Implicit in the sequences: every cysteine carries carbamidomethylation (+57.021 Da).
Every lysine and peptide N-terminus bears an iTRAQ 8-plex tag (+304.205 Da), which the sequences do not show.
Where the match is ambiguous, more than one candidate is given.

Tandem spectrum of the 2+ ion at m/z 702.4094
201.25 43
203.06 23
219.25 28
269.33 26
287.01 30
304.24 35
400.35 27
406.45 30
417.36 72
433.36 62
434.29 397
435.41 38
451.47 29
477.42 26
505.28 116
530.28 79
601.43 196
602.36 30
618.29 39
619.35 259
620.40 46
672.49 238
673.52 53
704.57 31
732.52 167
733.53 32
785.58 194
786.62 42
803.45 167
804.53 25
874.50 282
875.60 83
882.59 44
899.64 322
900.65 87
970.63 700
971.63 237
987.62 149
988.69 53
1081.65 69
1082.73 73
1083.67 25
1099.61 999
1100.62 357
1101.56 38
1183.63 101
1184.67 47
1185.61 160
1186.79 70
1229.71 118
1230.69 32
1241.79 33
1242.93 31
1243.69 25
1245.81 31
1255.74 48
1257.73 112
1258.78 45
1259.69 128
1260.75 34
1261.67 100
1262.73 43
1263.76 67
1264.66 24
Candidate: EANLAAIIER
ID confidence: confident
Calculated monoisotopic mass: 1402.8087 Da
Mass error: -3.2 ppm
Backbone bonds with an ion: 9 of 9
Neutral mass: 1402.804 Da
Ion assignments:
304.24 → y2
417.36 → y3
434.29 → b1
435.41 → b1 M+1
477.42 → a2
505.28 → b2
530.28 → y4
601.43 → y5
619.35 → b3
620.40 → b3 M+1
672.49 → y6
673.52 → y6 M+1
704.57 → a4
732.52 → b4
733.53 → b4 M+1
785.58 → y7
786.62 → y7 M+1
803.45 → b5
804.53 → b5 M+1
874.50 → b6
875.60 → b6 M+1
882.59 → y8-NH3
899.64 → y8
900.65 → y8 M+1
970.63 → y9
971.63 → y9 M+1
987.62 → b7
988.69 → b7 M+1
1082.73 → b8-H2O
1229.71 → b9
1230.69 → b9 M+1

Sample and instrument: Material from Rattus rattus was analysed. Experimental condition: material: INS-1E insulinoma cells; strain: INS-1E. Protease for the digest: trypsin. Recorded with CID fragmentation (instrument: LTQ Orbitrap Velos). Low-resolution MS/MS; allow 0.5 m/z on fragment masses.